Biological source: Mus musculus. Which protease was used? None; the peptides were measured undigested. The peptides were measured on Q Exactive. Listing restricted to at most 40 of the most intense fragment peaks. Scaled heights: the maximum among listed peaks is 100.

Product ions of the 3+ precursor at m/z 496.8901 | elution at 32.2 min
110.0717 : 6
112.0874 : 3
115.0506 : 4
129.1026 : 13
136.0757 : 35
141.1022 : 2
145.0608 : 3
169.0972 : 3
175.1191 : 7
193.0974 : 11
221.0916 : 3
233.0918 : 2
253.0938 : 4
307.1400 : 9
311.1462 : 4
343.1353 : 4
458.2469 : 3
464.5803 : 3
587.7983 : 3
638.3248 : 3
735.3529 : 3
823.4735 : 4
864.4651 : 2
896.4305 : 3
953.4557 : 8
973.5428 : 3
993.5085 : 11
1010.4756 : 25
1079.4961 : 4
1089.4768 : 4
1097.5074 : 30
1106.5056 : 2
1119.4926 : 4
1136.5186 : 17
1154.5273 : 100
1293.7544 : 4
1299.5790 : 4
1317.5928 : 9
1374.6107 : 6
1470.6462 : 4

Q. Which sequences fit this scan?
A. GGGYGSGGGSGGYGSRR [0.99]

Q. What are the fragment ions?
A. {"112.0874": "R-NH3 immonium", "115.0506": "b2", "136.0757": "Y immonium", "145.0608": "int(GS)", "175.1191": "y1", "193.0974": "int(GY-CO)", "221.0916": "int(GY)", "458.2469": "y4-NH3", "735.3529": "y7-NH3", "896.4305": "y9", "953.4557": "y10", "1010.4756": "y11", "1079.4961": "y12-H2O", "1097.5074": "y12", "1136.5186": "y13-H2O", "1154.5273": "y13", "1299.5790": "y14-H2O", "1317.5928": "y14", "1374.6107": "y15"}

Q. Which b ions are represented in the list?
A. b2.